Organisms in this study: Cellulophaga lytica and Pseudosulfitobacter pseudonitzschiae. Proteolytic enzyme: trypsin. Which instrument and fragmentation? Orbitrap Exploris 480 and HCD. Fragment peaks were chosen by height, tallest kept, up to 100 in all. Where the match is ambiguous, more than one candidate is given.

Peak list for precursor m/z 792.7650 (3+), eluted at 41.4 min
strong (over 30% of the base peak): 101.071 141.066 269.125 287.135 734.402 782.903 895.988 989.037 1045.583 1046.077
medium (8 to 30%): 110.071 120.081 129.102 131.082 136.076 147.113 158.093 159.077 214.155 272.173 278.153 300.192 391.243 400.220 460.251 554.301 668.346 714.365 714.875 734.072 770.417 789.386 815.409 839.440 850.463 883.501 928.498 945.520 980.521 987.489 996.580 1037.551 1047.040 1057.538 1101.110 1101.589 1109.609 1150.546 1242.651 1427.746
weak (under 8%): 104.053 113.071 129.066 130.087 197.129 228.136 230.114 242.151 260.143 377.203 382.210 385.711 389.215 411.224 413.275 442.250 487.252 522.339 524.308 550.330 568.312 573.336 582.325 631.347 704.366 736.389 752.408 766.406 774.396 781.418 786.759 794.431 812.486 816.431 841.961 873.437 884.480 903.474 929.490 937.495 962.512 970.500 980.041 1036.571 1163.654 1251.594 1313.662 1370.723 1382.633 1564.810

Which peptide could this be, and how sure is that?
GTQLSVLLHGQGKELFNYLMK - very strong, 99%

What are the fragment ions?
y17++ 989.037, y18++ isotope 1046.077, b3-H2O 269.125, y18++ 1045.583, immonium Q 101.071, y13++ 782.903, b2-H2O 141.066, b3 287.135, y15++ 895.988, y16++ 945.520, y1-H2O 129.102, y14++ 839.440, y2 278.153, b2 159.077, y12 1427.746, a2 131.082, y19-NH3++ 1101.110, y1 147.113, int. QL-CO 214.155, immonium Y 136.076, y6 815.409, y7 928.498, y19++ 1109.609, b4 400.220, y12++ 714.365, immonium H 110.071, y17-NH3++ 980.521, immonium F 120.081, y5 668.346, y8 1057.538, y3 391.243, y4 554.301, int. LSV 300.192, y10 1242.651, y13 1564.810, precursor-H2O+++ 786.759, b6-H2O 568.312, y18-H2O++ 1036.571, y1-NH3 130.087, int. LSVL 413.275, int. QL 242.151, y2-H2O 260.143, b17-NH3++ 903.474, y17-H2O++ 980.041, immonium M 104.053, y13-NH3++ 774.396, b5 487.252, b8 812.486, b4-H2O 382.210, y11 1370.723, int. TQ 230.114
Further peaks fit a co-eluting peptide: GRDILNTLIMTYNDNAIANQK, charge 3, m/z 793.41; its peaks: y3 389.215, y4 460.251, y5 573.336, b7 770.417, b8 883.501, y9 987.489, b9 996.580, y10 1150.546, y11 1251.594, y12 1382.633